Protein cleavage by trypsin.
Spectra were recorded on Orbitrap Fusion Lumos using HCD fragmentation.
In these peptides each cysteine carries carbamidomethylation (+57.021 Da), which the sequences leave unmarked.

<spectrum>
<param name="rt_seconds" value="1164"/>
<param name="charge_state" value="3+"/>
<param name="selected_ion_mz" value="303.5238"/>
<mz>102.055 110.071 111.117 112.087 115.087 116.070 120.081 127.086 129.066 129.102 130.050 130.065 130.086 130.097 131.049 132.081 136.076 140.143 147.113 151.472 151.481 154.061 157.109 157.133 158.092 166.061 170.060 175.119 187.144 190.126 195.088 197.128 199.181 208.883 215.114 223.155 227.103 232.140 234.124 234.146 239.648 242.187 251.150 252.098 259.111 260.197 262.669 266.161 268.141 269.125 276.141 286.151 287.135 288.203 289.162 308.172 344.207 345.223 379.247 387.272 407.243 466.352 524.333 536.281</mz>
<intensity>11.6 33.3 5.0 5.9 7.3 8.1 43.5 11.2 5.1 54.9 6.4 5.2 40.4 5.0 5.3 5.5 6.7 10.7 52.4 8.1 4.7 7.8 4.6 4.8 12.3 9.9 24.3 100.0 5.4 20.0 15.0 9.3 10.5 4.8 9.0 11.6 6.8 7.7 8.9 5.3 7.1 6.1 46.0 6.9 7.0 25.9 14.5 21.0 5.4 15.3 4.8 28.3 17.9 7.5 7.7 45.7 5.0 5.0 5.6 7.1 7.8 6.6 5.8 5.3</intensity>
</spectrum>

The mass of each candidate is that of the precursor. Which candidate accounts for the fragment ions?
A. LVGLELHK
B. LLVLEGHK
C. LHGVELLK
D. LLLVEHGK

Choice C (LHGVELLK). How many b and y ions does each candidate match? 1 for A, 1 for B, 7 for C and 1 for D.

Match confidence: 0.99
Assignments:
147.11	y1
260.20	y2
187.14	y3 2+
251.15	b2
308.17	b3
407.24	b4
536.28	b5
129.10	y1-H2O
130.09	y1-NH3
242.19	y2-H2O
223.16	a2
379.25	a4
102.06	imm. E
110.07	imm. H